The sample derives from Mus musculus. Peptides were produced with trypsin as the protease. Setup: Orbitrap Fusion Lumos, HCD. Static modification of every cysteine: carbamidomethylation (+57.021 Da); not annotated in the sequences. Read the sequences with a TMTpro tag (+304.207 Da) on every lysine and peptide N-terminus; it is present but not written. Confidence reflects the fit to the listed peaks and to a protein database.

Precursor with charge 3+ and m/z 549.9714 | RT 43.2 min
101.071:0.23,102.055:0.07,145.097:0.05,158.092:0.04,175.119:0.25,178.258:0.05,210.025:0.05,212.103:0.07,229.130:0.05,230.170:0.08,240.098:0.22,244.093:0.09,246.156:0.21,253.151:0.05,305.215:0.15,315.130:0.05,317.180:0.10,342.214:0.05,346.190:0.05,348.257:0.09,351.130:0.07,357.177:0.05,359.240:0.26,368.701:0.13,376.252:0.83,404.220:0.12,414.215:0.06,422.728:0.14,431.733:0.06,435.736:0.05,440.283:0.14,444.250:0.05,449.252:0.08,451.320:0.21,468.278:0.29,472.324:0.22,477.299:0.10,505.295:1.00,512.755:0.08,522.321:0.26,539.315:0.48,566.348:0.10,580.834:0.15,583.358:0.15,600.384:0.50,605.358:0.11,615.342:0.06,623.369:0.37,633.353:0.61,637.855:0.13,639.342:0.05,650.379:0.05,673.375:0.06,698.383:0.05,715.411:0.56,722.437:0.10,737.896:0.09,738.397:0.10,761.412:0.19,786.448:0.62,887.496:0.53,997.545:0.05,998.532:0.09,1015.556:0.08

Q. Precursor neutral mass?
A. It is 1646.892 Da, since (m/z − 1.00728) × 3 gives that value.

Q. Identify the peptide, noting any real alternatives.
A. AEQQTADQLLAR
Probability correct: 0.99

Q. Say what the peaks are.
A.
m/z 175.12: y1
m/z 246.16: y2
m/z 359.24: y3
m/z 472.32: y4
m/z 600.38: y5
m/z 715.41: y6
m/z 786.45: y7
m/z 887.50: y8
m/z 444.25: y8^2
m/z 1015.56: y9
m/z 376.25: b1
m/z 505.30: b2
m/z 633.35: b3
m/z 761.41: b4
m/z 158.09: y1-17
m/z 229.13: y2-17
m/z 342.21: y3-17
m/z 583.36: y5-17
m/z 698.38: y6-17
m/z 435.74: y8-17^2
m/z 997.55: y9-18
m/z 998.53: y9-17
m/z 615.34: b3-18
m/z 348.26: a1
m/z 477.30: a2
m/z 605.36: a3
m/z 244.09: int. DQ
m/z 315.13: int. ADQ
m/z 357.18: int. DQL
m/z 101.07: immonium Q
m/z 102.06: immonium E
m/z 305.22: whole tag

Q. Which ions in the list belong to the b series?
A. b1, b2, b3 and b4.

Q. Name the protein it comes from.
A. Laminin subunit gamma-1 (Lamc1, P02468), residues 1328 to 1339.

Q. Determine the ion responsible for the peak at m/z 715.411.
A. m/z 715.411 is identified as y6, representing the last 6 residues (DQLLAR), charge 1+.

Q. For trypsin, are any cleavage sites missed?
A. Count: 0.